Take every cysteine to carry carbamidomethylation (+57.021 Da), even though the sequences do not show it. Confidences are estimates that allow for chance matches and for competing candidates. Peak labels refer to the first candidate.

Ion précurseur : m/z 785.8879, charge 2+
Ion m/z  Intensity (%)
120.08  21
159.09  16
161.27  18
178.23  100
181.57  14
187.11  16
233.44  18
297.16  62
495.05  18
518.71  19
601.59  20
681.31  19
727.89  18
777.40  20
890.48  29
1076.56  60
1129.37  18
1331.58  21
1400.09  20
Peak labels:
mz,ion
777.40,y7
890.48,y8 +L
1076.56,y9 +W
681.31,b6
297.16,internal PAQ
159.09,imm. W
What it could be:
#1 (-17.03)-QSPAQWLNNLAM(+15.99)AK | 60%
#2 anything else | 40%
Observed mass: 1569.761 Da

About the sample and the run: Species in the dataset: Spodoptera frugiperda and Trichoplusia ni. Recorded for this sample: strain: High Five; material: cells; extract: tryptic peptides, high pH reversed-phase prefractionated; method: MaxQuant Andromeda peak list, HCD FTMS. Digestion of the proteins employed trypsin. Peaks come from MaxQuant's processed lists, in which most multiply charged fragments are given as 1+.